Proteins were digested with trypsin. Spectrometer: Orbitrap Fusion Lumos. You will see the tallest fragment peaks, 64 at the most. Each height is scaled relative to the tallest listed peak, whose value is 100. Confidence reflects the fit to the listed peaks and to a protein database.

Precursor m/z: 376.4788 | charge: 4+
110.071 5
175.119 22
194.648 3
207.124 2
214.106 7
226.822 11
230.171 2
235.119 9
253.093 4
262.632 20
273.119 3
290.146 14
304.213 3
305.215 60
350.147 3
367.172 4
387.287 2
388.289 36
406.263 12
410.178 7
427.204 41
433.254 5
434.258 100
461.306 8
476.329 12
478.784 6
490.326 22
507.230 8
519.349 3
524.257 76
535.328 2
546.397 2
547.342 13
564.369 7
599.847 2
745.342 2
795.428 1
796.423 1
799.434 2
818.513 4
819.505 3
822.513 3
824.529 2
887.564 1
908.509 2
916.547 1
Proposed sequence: (tmtpro)-ELK(tmtpro)PHDR
Match confidence: near certain, 99%
Formula: C54[13C]14H113N15[15N]4O18 | Monoisotopic mass: 1501.8862 Da | Explained intensity: 79% | Backbone bonds with an ion: 6 of 6 | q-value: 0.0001 | Observed mass: 1501.886 Da | Order taken from the database: none
Peaks accounted for: 175.119 (y1 +R) | 290.146 (y2 +D) | 427.204 (y3 +H) | 214.106 (y3++) | 524.257 (y4 +P) | 262.632 (y4++) | 478.784 (y5++ +K(tmtpro)) | 535.328 (y6++ +L) | 434.258 (b1 +(tmtpro)-E) | 547.342 (b2 +L) | 490.326 (b3++ +K(tmtpro)) | 273.119 (y2-NH3) | 410.178 (y3-NH3) | 507.230 (y4-NH3) | 406.263 (a1) | 519.349 (a2) | 207.124 (PH-CO internal) | 235.119 (PH internal) | 253.093 (HD internal) | 350.147 (PHD internal) | 546.397 (LK(tmtpro) internal) | 110.071 (imm. H) | 305.215 (whole tag)